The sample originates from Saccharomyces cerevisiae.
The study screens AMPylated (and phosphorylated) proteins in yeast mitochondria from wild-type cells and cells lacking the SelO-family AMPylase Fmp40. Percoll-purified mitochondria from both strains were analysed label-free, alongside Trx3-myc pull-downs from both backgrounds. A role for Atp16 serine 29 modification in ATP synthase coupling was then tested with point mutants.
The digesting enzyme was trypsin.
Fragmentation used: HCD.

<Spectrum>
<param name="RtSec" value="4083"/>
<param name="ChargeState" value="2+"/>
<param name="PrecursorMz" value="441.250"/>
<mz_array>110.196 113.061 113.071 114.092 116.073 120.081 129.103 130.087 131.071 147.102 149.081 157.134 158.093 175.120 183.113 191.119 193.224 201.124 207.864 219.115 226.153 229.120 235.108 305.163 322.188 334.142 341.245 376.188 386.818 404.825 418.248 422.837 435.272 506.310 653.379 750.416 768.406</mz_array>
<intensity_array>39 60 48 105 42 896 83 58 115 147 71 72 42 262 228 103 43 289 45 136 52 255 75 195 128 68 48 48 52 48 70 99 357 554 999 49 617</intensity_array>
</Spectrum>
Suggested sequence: LDFALFR
Reliability: 0.99
Explained intensity: 76%; Bond coverage: 6 of 6; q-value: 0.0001; Protein: Small ribosomal subunit protein uS4m (NAM9, P27929); Position in protein: 105-111; Organism: Saccharomyces cerevisiae; Stretches of unproven order: none
Fragment annotation:
120.081 Imm-F
158.093 y1-NH3
175.120 y1
191.119 internal FA-CO
201.124 a2
219.115 internal FA
229.120 b2
305.163 y2-NH3
322.188 y2
334.142 internal DFA
376.188 b3
418.248 y3-NH3
435.272 y3
506.310 y4
653.379 y5
768.406 y6